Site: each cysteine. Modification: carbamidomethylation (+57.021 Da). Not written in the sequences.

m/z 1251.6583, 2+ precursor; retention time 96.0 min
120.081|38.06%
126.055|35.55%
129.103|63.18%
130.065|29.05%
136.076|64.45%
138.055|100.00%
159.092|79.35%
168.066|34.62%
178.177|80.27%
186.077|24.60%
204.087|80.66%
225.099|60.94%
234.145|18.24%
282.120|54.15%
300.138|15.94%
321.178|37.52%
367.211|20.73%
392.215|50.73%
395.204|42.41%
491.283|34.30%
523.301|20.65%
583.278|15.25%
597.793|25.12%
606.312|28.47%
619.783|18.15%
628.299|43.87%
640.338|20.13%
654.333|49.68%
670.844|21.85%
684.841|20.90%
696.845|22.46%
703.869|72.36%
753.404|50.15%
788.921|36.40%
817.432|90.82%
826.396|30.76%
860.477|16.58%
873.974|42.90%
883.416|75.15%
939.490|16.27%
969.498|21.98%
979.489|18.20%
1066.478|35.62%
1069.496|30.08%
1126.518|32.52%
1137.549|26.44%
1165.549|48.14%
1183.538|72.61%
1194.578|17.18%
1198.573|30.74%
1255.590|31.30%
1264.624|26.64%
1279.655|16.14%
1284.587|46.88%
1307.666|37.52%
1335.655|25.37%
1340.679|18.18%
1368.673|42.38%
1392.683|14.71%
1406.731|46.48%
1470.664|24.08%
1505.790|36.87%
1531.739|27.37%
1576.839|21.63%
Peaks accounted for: 979.49 b9+ | 1137.55 b11+ | 1194.58 b12+ | 597.79 b12++ | 1307.67 b13+ | 654.33 b13++ | 1406.73 b14+ | 703.87 b14++ | 1505.79 b15+ | 753.40 b15++ | 1576.84 b16+ | 788.92 b16++ | 817.43 b17++ | 873.97 b18++ | 939.49 b19++ | 136.08 immonium Y
Proposed peptides: {"KLPETGTHDSAGLVVAGLMSTLAAY": "very likely"}
Mods: none
Chemical formula: C110H180N28O36S
Calculated monoisotopic mass: 2501.2836 Da
Intensity explained: 27%
Order taken from the database: K1-D9, S10-A11, S20-Y25

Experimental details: Proteins were digested with trypsin. The peptide ions were fragmented by HCD; the mass spectrometer was Orbitrap Fusion Lumos.